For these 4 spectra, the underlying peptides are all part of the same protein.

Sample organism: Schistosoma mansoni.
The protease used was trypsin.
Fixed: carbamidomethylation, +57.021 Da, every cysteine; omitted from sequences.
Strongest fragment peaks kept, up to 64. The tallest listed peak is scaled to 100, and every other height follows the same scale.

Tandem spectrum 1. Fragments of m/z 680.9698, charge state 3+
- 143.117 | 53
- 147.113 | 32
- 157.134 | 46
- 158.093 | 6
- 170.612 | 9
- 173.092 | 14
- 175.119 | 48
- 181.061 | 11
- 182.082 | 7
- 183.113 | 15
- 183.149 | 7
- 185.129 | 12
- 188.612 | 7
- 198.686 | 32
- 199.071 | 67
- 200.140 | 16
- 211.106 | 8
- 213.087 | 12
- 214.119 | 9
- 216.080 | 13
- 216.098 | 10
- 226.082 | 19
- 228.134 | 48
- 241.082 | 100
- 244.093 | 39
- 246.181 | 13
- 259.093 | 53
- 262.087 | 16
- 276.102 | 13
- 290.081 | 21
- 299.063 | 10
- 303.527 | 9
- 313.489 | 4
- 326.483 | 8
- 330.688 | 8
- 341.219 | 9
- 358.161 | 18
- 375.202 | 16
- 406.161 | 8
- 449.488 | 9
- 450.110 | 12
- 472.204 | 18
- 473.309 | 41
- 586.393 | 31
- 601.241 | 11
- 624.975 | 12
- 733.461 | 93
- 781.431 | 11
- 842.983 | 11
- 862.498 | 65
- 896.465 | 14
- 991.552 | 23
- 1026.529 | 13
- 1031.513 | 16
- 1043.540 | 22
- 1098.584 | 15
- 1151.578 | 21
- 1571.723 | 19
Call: [Acetyl]-SEVNECECEEFLNIVK (secure)
Peak assignments:
- 143.117 | 53 n/a
- 147.113 | 32 y1
- 157.134 | 46 n/a
- 158.093 | 6 n/a
- 170.612 | 9 n/a
- 173.092 | 14 n/a
- 175.119 | 48 n/a
- 181.061 | 11 n/a
- 182.082 | 7 n/a
- 183.113 | 15 n/a
- 183.149 | 7 n/a
- 185.129 | 12 n/a
- 188.612 | 7 n/a
- 198.686 | 32 n/a
- 199.071 | 67 n/a
- 200.140 | 16 n/a
- 211.106 | 8 n/a
- 213.087 | 12 n/a
- 214.119 | 9 n/a
- 216.080 | 13 n/a
- 216.098 | 10 n/a
- 226.082 | 19 n/a
- 228.134 | 48 n/a
- 241.082 | 100 b2-18
- 244.093 | 39 n/a
- 246.181 | 13 y2
- 259.093 | 53 b2
- 262.087 | 16 n/a
- 276.102 | 13 n/a
- 290.081 | 21 n/a
- 299.063 | 10 n/a
- 303.527 | 9 n/a
- 313.489 | 4 n/a
- 326.483 | 8 n/a
- 330.688 | 8 n/a
- 341.219 | 9 internal LNI
- 358.161 | 18 b3
- 375.202 | 16 internal FLN
- 406.161 | 8 internal EEF
- 449.488 | 9 n/a
- 450.110 | 12 internal CEC
- 472.204 | 18 b4
- 473.309 | 41 y4
- 586.393 | 31 y5
- 601.241 | 11 b5
- 624.975 | 12 n/a
- 733.461 | 93 y6
- 781.431 | 11 n/a
- 842.983 | 11 n/a
- 862.498 | 65 y7
- 896.465 | 14 n/a
- 991.552 | 23 y8
- 1026.529 | 13 n/a
- 1031.513 | 16 n/a
- 1043.540 | 22 n/a
- 1098.584 | 15 n/a
- 1151.578 | 21 y9
- 1571.723 | 19 n/a

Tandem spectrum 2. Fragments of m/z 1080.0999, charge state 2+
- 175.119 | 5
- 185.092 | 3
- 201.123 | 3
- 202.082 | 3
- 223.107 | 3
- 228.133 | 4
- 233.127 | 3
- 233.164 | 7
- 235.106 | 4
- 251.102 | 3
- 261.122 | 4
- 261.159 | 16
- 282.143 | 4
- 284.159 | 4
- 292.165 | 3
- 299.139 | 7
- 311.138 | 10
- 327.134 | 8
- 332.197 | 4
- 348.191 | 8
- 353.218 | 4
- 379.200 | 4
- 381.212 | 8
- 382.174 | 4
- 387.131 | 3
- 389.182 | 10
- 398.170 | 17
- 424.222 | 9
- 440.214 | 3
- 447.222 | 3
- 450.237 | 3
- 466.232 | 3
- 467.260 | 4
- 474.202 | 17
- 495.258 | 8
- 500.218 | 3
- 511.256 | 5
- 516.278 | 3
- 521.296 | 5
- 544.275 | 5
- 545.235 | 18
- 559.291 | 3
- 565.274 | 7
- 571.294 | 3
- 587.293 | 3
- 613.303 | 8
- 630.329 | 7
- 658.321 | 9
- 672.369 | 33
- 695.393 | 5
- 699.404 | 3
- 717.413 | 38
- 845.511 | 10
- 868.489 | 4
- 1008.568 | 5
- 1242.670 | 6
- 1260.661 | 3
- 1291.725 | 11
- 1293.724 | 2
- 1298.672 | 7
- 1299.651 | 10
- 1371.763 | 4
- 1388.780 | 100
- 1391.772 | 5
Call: IFYYAIPPSVYKPVSSSIK (probable)
Peak assignments:
- 175.119 | 5 n/a
- 185.092 | 3 internal PS
- 201.123 | 3 internal SI
- 202.082 | 3 n/a
- 223.107 | 3 n/a
- 228.133 | 4 n/a
- 233.127 | 3 n/a
- 233.164 | 7 a2
- 235.106 | 4 internal YA
- 251.102 | 3 n/a
- 261.122 | 4 n/a
- 261.159 | 16 b2
- 282.143 | 4 internal PPS
- 284.159 | 4 internal PSV
- 292.165 | 3 internal YK
- 299.139 | 7 internal YY-28
- 311.138 | 10 internal FY
- 327.134 | 8 internal YY
- 332.197 | 4 n/a
- 348.191 | 8 internal YAI
- 353.218 | 4 n/a
- 379.200 | 4 n/a
- 381.212 | 8 internal PPSV
- 382.174 | 4 n/a
- 387.131 | 3 n/a
- 389.182 | 10 n/a
- 398.170 | 17 internal YYA
- 424.222 | 9 b3
- 440.214 | 3 n/a
- 447.222 | 3 internal PSVY
- 450.237 | 3 n/a
- 466.232 | 3 n/a
- 467.260 | 4 n/a
- 474.202 | 17 internal FYY
- 495.258 | 8 n/a
- 500.218 | 3 n/a
- 511.256 | 5 internal YYAI
- 516.278 | 3 n/a
- 521.296 | 5 y5
- 544.275 | 5 internal PPSVY
- 545.235 | 18 internal FYYA
- 559.291 | 3 a4
- 565.274 | 7 n/a
- 571.294 | 3 n/a
- 587.293 | 3 b4
- 613.303 | 8 n/a
- 630.329 | 7 a5
- 658.321 | 9 b5
- 672.369 | 33 internal PPSVYK
- 695.393 | 5 n/a
- 699.404 | 3 y7-18
- 717.413 | 38 y7
- 845.511 | 10 y8
- 868.489 | 4 y16^2
- 1008.568 | 5 y9
- 1242.670 | 6 n/a
- 1260.661 | 3 n/a
- 1291.725 | 11 y12
- 1293.724 | 2 n/a
- 1298.672 | 7 n/a
- 1299.651 | 10 n/a
- 1371.763 | 4 y13-17
- 1388.780 | 100 y13
- 1391.772 | 5 n/a

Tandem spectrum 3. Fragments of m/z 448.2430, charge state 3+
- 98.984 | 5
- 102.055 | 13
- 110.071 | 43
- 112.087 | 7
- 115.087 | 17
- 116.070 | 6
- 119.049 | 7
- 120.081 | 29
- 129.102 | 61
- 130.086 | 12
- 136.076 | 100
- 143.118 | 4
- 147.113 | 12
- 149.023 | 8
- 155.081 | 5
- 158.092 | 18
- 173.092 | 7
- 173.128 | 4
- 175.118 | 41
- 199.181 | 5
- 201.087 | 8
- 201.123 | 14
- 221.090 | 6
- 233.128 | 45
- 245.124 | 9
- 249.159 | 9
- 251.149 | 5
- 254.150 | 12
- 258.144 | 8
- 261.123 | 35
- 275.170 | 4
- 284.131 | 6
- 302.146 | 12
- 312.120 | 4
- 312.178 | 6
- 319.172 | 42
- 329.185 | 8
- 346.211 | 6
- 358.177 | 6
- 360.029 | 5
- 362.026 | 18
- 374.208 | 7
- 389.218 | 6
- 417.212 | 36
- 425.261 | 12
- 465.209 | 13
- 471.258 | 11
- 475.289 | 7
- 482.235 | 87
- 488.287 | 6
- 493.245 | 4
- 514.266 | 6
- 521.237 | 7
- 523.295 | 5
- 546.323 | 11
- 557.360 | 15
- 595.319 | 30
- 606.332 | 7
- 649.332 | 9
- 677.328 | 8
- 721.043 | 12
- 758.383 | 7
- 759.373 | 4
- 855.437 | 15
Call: VKPYPYIYGSR (secure)
Peak assignments:
- 98.984 | 5 n/a
- 102.055 | 13 n/a
- 110.071 | 43 n/a
- 112.087 | 7 immonium R-17
- 115.087 | 17 n/a
- 116.070 | 6 n/a
- 119.049 | 7 n/a
- 120.081 | 29 n/a
- 129.102 | 61 n/a
- 130.086 | 12 n/a
- 136.076 | 100 immonium Y
- 143.118 | 4 n/a
- 147.113 | 12 n/a
- 149.023 | 8 n/a
- 155.081 | 5 n/a
- 158.092 | 18 y1-17
- 173.092 | 7 n/a
- 173.128 | 4 n/a
- 175.118 | 41 y1
- 199.181 | 5 n/a
- 201.087 | 8 n/a
- 201.123 | 14 n/a
- 221.090 | 6 n/a
- 233.128 | 45 n/a
- 245.124 | 9 y2-17
- 249.159 | 9 n/a
- 251.149 | 5 n/a
- 254.150 | 12 n/a
- 258.144 | 8 n/a
- 261.123 | 35 n/a
- 275.170 | 4 n/a
- 284.131 | 6 n/a
- 302.146 | 12 y3-17
- 312.120 | 4 n/a
- 312.178 | 6 n/a
- 319.172 | 42 y3
- 329.185 | 8 n/a
- 346.211 | 6 n/a
- 358.177 | 6 internal PYP
- 360.029 | 5 n/a
- 362.026 | 18 n/a
- 374.208 | 7 internal PYI
- 389.218 | 6 internal KPY
- 417.212 | 36 n/a
- 425.261 | 12 n/a
- 465.209 | 13 y4-17
- 471.258 | 11 b4-17
- 475.289 | 7 n/a
- 482.235 | 87 y4
- 488.287 | 6 b4
- 493.245 | 4 n/a
- 514.266 | 6 n/a
- 521.237 | 7 internal PYPY
- 523.295 | 5 n/a
- 546.323 | 11 n/a
- 557.360 | 15 n/a
- 595.319 | 30 y5
- 606.332 | 7 n/a
- 649.332 | 9 n/a
- 677.328 | 8 n/a
- 721.043 | 12 n/a
- 758.383 | 7 y6
- 759.373 | 4 n/a
- 855.437 | 15 y7

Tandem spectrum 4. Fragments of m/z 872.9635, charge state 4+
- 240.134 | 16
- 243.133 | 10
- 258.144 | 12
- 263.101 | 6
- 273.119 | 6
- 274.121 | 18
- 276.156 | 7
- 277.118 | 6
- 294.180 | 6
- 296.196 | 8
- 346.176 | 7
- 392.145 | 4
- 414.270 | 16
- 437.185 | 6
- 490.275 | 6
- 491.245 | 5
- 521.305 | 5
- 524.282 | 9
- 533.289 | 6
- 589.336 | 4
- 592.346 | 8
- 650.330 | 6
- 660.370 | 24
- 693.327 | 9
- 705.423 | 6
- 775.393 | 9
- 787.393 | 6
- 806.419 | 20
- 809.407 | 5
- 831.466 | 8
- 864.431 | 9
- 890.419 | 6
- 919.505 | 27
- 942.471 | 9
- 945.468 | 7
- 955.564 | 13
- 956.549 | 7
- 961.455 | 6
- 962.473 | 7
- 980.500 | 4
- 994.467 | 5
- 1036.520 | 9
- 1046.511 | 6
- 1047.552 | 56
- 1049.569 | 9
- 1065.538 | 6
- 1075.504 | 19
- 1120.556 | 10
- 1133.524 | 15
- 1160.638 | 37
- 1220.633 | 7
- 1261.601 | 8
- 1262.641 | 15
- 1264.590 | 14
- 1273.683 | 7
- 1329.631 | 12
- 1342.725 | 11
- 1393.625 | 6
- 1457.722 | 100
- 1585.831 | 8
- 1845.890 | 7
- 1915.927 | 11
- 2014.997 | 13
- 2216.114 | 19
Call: DVVQNHLIQILSLVAMEKPVSVNADDIRDEK (secure)
Peak assignments:
- 240.134 | 16 n/a
- 243.133 | 10 n/a
- 258.144 | 12 y2-18
- 263.101 | 6 n/a
- 273.119 | 6 n/a
- 274.121 | 18 n/a
- 276.156 | 7 y2
- 277.118 | 6 n/a
- 294.180 | 6 n/a
- 296.196 | 8 n/a
- 346.176 | 7 n/a
- 392.145 | 4 n/a
- 414.270 | 16 n/a
- 437.185 | 6 n/a
- 490.275 | 6 n/a
- 491.245 | 5 n/a
- 521.305 | 5 n/a
- 524.282 | 9 b9^2
- 533.289 | 6 n/a
- 589.336 | 4 n/a
- 592.346 | 8 n/a
- 650.330 | 6 n/a
- 660.370 | 24 y5
- 693.327 | 9 b6
- 705.423 | 6 n/a
- 775.393 | 9 y6
- 787.393 | 6 n/a
- 806.419 | 20 b7
- 809.407 | 5 n/a
- 831.466 | 8 n/a
- 864.431 | 9 n/a
- 890.419 | 6 y7
- 919.505 | 27 b8
- 942.471 | 9 n/a
- 945.468 | 7 n/a
- 955.564 | 13 n/a
- 956.549 | 7 n/a
- 961.455 | 6 y8
- 962.473 | 7 n/a
- 980.500 | 4 n/a
- 994.467 | 5 n/a
- 1036.520 | 9 n/a
- 1046.511 | 6 n/a
- 1047.552 | 56 b9
- 1049.569 | 9 n/a
- 1065.538 | 6 n/a
- 1075.504 | 19 y9
- 1120.556 | 10 n/a
- 1133.524 | 15 n/a
- 1160.638 | 37 b10
- 1220.633 | 7 n/a
- 1261.601 | 8 y11
- 1262.641 | 15 n/a
- 1264.590 | 14 n/a
- 1273.683 | 7 n/a
- 1329.631 | 12 n/a
- 1342.725 | 11 b12-18
- 1393.625 | 6 n/a
- 1457.722 | 100 y13
- 1585.831 | 8 y14
- 1845.890 | 7 y16
- 1915.927 | 11 n/a
- 2014.997 | 13 n/a
- 2216.114 | 19 y20

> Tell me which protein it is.
Glucose-6-phosphate 1-dehydrogenase (A0A5K4F9P4).

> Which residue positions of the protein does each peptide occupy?
SEVNECECEEFLNIVK (2-17), IFYYAIPPSVYKPVSSSIK (132-150), DVVQNHLIQILSLVAMEKPVSVNADDIRDEK (255-285), VKPYPYIYGSR (477-487).

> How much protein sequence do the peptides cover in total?
Of 513 residues, they cover 77 (15%).